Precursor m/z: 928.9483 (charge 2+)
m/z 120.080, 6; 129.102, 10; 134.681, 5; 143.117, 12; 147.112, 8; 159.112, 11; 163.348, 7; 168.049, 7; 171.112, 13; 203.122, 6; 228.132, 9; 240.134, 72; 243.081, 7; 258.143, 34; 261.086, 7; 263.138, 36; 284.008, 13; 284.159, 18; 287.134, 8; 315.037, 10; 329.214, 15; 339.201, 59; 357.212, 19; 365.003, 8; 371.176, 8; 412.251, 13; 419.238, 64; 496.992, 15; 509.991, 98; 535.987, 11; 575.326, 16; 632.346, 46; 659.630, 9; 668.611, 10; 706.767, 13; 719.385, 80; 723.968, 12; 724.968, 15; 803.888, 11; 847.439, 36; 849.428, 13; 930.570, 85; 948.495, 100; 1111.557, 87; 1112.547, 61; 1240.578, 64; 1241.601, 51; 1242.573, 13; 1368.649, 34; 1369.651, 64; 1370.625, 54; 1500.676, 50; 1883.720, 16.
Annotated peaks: y2 (263.138), y3 (419.238), y5 (575.326), y6 (632.346), y7 (719.385), y8 (847.439), y9 (948.495), y10 (1111.557), y11 (1240.578), y12 (1369.651), y13 (1500.676), b2 (171.112), b3 (258.143), b4 (357.212), b3-H2O (240.134), b4-H2O (339.201), a2 (143.117), a4 (329.214), immonium F (120.080)
Possible sequences: {"VASVMQ[+0.9840]EYTQSGGVRPF": 0.90, "VASVMQEYTQSGGVRPF selected as M+1": 0.05}
Mods: deamidation on Q6
Formula: C81H125N21O27S
Calculated monoisotopic mass: 1855.8774 Da
Matched intensity: 56%
Bond coverage: 13 of 16
From protein: Proteasome subunit alpha type-2 (PSMA2, P25787)
Species: Homo sapiens

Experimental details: The sample analysed here came from Homo sapiens. The peptide ions were fragmented by HCD.